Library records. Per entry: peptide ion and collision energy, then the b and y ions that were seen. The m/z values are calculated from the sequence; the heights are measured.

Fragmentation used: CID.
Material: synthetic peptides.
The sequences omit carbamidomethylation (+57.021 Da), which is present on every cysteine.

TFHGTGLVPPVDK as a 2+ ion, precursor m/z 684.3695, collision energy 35
249.1234 1 b2
262.1397 3 y2
301.1401 1 b6 2+
361.2082 1 y3
384.2367 1 y7 2+
386.1823 11 b3
407.2163 1 b8 2+
443.2037 4 b4
458.2609 5 y4
463.2713 1 y9 2+
504.2691 1 b10 2+
544.2514 6 b5
555.3137 100 y5
560.3115 79 y11 2+
601.2729 5 b6
611.3168 1 b12 2+
633.8457 7 y12 2+
654.3821 13 y6
714.3569 13 b7
767.4662 4 y7
813.4254 86 b8
824.4876 13 y8
910.4781 4 b9
925.5353 10 y9
982.5568 32 y10
1007.5309 1 b10
1106.5994 6 b11
1119.6157 4 y11
1221.6262 5 b12
1266.6841 1 y12

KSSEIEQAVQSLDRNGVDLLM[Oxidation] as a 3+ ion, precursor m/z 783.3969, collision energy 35
273.1501 1 b5 2+
279.1373 5 y2
303.1663 1 b3
392.2214 2 y3
437.2193 1 b8 2+
467.2448 1 y8 2+
486.7535 1 b9 2+
507.2483 7 y4
545.2930 1 b5
550.7828 1 b10 2+
581.3002 1 y10 2+
594.2988 1 b11 2+
606.3167 1 y5
624.8163 1 y11 2+
650.8408 1 b12 2+
663.3382 2 y6
674.3356 1 b6
688.8456 1 y12 2+
708.3542 2 b13 2+
738.3798 1 y13 2+
777.3811 1 y7
786.4048 1 b14 2+
802.3941 1 b7
837.9276 1 y15 2+
843.4263 6 b15 2+
871.9370 3 b16 2+
873.4312 2 b8
902.4489 1 y16 2+
921.4713 33 b17 2+
933.4822 1 y8
972.4996 1 b9
978.9847 19 b18 2+
1035.5267 49 b19 2+
1048.5092 3 y9
1067.0282 1 y19 2+
1092.0687 100 b20 2+
1100.5582 1 b10
1110.5443 1 y20 2+
1161.5933 1 y10
1187.5902 1 b11
1248.6252 1 y11
1300.6743 1 b12
1376.6838 1 y12
1415.7013 1 b13

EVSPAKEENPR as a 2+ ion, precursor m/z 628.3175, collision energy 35
229.1183 2 b2
272.1717 8 y2
306.6712 1 b6 2+
316.1503 1 b3
386.2146 22 y3
422.2196 6 y7 2+
470.7460 100 y8 2+
484.2402 3 b5
514.2620 71 y9 2+
515.2573 38 y4
541.2617 1 b10 2+
563.7962 21 y10 2+
612.3351 2 b6
644.2998 32 y5
741.3777 4 b7
772.3948 17 y6
843.4319 10 y7
870.4203 9 b8
940.4847 30 y8
984.4633 4 b9
1027.5167 8 y9
1081.5160 1 b10

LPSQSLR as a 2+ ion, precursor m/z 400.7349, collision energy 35
175.1190 1 y1
211.1441 11 b2
252.1505 1 y4 2+
288.2030 1 y2
295.6665 4 y5 2+
298.1761 1 b3
344.1928 100 y6 2+
375.2350 6 y3
426.2347 1 b4
503.2936 4 y4
513.2667 1 b5
590.3256 30 y5
626.3508 1 b6
687.3784 13 y6